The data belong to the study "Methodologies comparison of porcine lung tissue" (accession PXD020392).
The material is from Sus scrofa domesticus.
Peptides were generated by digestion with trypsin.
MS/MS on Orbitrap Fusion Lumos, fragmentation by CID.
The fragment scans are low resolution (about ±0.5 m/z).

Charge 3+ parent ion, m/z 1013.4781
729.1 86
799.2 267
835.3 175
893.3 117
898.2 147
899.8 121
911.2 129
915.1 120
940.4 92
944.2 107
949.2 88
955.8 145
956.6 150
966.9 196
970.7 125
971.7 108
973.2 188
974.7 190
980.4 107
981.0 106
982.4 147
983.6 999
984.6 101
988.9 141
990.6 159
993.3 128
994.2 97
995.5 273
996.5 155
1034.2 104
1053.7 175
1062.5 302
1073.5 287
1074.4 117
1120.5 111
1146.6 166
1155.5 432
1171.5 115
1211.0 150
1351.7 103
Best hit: [Acetyl]-SSSGPAAEGEGTPAQPASEK[TMT6plex]EPEM[Oxidation]PGPR (very likely)
Monoisotopic mass: 3037.4138 Da
Precursor error: -0.4 ppm
Share of listed intensity explained: 40%
Protein match: Protein DEK (DEK, A0A0B8RT07)
Position in protein: 2-29
Assigned peaks: b8 (729.1); y7 (799.2); b10 (915.1); y16++ (983.6); y17++ (1034.2); y18++ (1062.5); b12 (1073.5); b12 13C (1074.4); b21++ (1120.5); y20++ (1155.5)